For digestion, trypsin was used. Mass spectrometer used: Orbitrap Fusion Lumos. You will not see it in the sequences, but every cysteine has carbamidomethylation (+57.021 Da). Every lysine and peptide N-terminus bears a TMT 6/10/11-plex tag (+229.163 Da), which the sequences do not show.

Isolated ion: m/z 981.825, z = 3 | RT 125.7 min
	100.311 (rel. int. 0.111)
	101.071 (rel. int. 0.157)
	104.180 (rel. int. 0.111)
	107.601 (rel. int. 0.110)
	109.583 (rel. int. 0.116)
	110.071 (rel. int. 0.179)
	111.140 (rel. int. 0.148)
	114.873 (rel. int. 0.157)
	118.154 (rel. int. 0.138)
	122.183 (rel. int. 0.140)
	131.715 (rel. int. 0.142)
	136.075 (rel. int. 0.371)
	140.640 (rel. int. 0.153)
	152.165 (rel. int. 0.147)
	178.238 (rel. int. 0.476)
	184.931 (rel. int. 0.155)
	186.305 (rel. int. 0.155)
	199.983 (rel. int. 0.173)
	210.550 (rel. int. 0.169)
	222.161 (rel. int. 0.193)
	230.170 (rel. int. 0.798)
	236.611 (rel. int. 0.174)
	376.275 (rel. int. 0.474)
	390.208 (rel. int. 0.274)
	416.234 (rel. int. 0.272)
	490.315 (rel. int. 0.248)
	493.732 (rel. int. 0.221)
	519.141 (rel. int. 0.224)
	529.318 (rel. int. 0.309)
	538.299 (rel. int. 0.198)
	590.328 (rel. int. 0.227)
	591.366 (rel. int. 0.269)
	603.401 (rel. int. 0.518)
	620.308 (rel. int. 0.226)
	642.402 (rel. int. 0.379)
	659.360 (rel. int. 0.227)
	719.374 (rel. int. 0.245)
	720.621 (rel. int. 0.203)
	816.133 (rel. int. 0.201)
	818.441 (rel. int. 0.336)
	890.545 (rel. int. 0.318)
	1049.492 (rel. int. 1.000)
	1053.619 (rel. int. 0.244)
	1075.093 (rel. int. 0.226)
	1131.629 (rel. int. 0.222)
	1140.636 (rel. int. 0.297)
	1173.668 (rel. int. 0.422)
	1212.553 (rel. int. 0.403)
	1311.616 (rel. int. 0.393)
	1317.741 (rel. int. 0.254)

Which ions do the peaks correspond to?
- 101.071: imm. Q
- 136.075: imm. Y
- 230.170: tag ion
- 376.275: y1
- 416.234: b2
- 490.315: y2
- 603.401: y3
- 659.360: b5
- 890.545: y6
- 1049.492: b9
- 1053.619: y7
- 1140.636: y8
- 1212.553: b10
- 1311.616: b11

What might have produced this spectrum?
EGSVGSTSDYVSQNYSYSSILNK
Match probability: 0.99

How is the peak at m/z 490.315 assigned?
The m/z 490.315 peak is y2, meaning the last 2 residues (NK), charge 1+.

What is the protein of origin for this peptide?
Ubiquitin carboxyl-terminal hydrolase 47 (USP47, A0ABI7XNR2), residues 160 to 182.